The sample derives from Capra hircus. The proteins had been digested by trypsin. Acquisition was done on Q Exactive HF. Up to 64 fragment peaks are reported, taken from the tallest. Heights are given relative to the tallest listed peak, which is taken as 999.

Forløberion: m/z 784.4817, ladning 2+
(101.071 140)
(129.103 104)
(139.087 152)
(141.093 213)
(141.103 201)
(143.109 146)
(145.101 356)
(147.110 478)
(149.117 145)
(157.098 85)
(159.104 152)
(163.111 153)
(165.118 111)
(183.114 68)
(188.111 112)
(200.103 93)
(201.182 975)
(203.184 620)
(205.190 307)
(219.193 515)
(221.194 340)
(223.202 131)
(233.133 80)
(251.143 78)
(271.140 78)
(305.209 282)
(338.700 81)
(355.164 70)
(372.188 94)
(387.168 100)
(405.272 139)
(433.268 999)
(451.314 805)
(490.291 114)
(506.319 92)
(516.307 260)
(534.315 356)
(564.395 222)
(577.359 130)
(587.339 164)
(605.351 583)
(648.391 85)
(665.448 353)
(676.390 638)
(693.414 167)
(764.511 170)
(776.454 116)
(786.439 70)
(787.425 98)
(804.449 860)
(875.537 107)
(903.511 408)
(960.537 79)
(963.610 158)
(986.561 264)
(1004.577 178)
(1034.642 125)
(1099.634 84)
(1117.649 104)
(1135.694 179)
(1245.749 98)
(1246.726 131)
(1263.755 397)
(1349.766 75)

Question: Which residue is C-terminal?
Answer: Lysine, K.

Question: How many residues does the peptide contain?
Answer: Residue count: 9.

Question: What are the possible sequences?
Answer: (itraq8)-QTAAQVTLK(itraq8)
Reliability: 0.99

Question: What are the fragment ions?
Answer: 101.071 [immonium Q], 200.103 [AQ internal], 271.140 [AAQ internal], 305.209 [intact tag], 372.188 [TAAQ internal], 405.272 [a(1)], 433.268 [b(1)], 451.314 [y(1)], 506.319 [a(2)], 516.307 [b(2)-18], 534.315 [b(2)], 564.395 [y(2)], 577.359 [a(3)], 587.339 [b(3)-18], 605.351 [b(3)], 648.391 [a(4)], 665.448 [y(3)], 676.390 [b(4)], 764.511 [y(4)], 776.454 [a(5)], 786.439 [b(5)-18], 787.425 [b(5)-17], 804.449 [b(5)], 875.537 [y(5)-17], 903.511 [b(6)], 963.610 [y(6)], 986.561 [b(7)-18], 1004.577 [b(7)], 1034.642 [y(7)], 1099.634 [b(8)-18], 1117.649 [b(8)], 1135.694 [y(8)]

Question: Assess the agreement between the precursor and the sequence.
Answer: The expected m/z is 784.4850, making the error -4.2 ppm.

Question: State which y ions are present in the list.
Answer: y1, y2, y3, y4, y6, y7 and y8.